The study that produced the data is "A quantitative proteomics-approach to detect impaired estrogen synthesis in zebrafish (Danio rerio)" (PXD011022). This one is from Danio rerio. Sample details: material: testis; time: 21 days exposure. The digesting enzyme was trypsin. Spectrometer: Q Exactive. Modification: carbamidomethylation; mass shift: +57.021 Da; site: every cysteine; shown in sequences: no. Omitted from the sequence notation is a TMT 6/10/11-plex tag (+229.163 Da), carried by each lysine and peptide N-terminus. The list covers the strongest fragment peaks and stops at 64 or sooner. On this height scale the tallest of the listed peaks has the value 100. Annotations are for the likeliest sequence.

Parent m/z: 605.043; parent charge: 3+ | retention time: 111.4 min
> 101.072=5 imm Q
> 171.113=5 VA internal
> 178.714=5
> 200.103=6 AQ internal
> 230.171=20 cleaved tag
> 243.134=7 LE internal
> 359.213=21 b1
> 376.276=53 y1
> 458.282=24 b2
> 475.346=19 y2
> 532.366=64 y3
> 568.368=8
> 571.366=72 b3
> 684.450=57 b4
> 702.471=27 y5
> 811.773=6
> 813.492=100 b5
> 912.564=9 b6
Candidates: {"EVLLEVAQGLGVK": "very strong"}
PTMs: only the fixed ones | Chemical formula: C77[13C]8H147N17[15N]2O23 | Theoretical neutral mass: 1812.1126 Da | Matched intensity: 96% | Backbone bonds with an ion: 10 of 12 | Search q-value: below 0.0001 | Protein match: S-methyl-5'-thioadenosine phosphorylase (mtap, Q7ZV22) | Residues: 147-159 | Residues the ladder does not order: A7-Q8, G9-L10